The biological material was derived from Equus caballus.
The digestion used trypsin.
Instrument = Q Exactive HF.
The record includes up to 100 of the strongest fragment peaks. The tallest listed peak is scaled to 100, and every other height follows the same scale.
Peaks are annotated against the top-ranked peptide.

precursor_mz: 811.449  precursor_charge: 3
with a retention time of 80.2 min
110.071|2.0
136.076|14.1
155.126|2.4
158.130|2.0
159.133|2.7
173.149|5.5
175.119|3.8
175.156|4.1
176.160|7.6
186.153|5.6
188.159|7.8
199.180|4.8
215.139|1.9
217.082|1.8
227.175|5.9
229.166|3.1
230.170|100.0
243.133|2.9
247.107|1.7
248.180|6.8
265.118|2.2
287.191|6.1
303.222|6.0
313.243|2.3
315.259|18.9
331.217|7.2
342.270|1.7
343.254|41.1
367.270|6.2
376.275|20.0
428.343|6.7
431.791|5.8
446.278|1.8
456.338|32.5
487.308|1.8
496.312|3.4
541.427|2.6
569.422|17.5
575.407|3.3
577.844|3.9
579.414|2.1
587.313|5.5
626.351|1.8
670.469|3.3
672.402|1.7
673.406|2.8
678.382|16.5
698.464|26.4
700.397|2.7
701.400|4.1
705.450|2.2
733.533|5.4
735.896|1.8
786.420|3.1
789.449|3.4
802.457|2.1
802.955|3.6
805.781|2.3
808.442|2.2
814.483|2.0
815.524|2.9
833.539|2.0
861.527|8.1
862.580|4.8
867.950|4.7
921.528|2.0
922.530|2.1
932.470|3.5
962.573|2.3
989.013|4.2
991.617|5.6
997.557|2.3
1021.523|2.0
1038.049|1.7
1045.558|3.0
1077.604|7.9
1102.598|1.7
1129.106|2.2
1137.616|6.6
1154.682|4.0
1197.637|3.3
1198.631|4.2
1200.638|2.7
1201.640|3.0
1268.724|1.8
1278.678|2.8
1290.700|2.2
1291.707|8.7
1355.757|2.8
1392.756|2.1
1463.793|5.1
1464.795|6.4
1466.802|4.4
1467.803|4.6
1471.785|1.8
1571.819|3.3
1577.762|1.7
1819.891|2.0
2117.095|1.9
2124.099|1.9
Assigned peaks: y(1) (376.275), y(2) (733.533), y(2)(2+) (367.270), y(3) (862.580), y(3)(2+) (431.791), y(4) (991.617), y(4)(2+) (496.312), y(5) (1154.682), y(5)(2+) (577.844), y(6) (1268.724), y(7) (1355.757), y(7)(2+) (678.382), y(8)(2+) (735.896), y(9) (1571.819), y(9)(2+) (786.420), y(10)(2+) (867.950), y(11)(2+) (932.470), y(12)(2+) (989.013), y(13)(2+) (1045.558), b(1) (343.254), b(2) (456.338), b(3) (569.422), b(4) (698.464), b(5) (861.527), b(6) (962.573), b(7) (1077.604), b(9) (1278.678), y(4)-H2O(2+) (487.308), y(6)-NH3(2+) (626.351), a(1) (315.259), a(2) (428.343), a(3) (541.427), a(4) (670.469), precursor-NH3(3+) (805.781), internal LL-CO (199.180), internal LE-CO (215.139), internal TD (217.082), internal LL (227.175), internal LE (243.133), internal YT-H2O (247.107), internal YT (265.118), Y immonium (136.076), intact tag (230.170)
Best candidate: (tmt)-LLLEYTDSNYEEK(tmt)K(tmt)
ID confidence: 99%
Molecular formula: C102[13C]12H181N20[15N]3O34
Calculated monoisotopic mass: 2431.3455 Da
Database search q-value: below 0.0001
Observed mass: 2431.325 Da